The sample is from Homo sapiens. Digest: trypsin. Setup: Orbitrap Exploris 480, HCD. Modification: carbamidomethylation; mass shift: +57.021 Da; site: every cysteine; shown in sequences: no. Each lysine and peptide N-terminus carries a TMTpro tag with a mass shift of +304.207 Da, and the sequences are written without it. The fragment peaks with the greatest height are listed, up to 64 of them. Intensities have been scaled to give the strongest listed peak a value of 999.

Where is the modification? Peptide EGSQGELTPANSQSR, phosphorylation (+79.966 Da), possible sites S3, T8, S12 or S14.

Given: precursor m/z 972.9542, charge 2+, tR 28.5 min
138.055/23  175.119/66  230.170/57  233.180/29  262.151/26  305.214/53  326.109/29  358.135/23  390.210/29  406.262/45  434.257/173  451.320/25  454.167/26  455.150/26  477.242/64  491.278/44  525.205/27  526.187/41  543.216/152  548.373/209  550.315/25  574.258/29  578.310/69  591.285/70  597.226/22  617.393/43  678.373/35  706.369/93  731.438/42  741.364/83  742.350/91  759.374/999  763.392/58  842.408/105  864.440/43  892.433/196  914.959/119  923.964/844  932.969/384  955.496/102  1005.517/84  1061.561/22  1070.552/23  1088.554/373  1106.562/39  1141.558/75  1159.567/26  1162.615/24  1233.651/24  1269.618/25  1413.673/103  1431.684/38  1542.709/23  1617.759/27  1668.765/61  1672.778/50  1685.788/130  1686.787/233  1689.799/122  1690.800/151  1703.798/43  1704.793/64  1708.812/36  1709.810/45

When tested against y4 at 477.242, y5 at 591.285 and y7 at 759.374, the placement at T8 holds and the placement at S12 does not. Take b4 at 706.369, b6 at 892.433 and b7 at 1005.517: this evidence fits T8 and not S3. Agreement with y4 at 477.242, y5 at 591.285 and y7 at 759.374 is found for T8 but not for S14. Site = T8; peptide = EGSQGELT[Phospho]PANSQSR.

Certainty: 0.99
Peak identities: 175.119 y1, 262.151 y2, 305.214 cleaved tag, 390.210 y3, 406.262 a1, 434.257 b1, 477.242 y4, 491.278 b2, 550.315 a3, 574.258 y5-NH3, 578.310 b3, 591.285 y5, 678.373 a4, 706.369 b4, 741.364 y7-H2O, 742.350 y7-NH3, 759.374 y7, 763.392 b5, 842.408 y8-H3PO4, 864.440 a6, 892.433 b6, 923.964 prec-H3PO4++, 955.496 y9-H3PO4, 1005.517 b7, 1088.554 b8-H3PO4, 1141.558 y11-H3PO4, 1269.618 y12-H3PO4, 1413.673 y14-H3PO4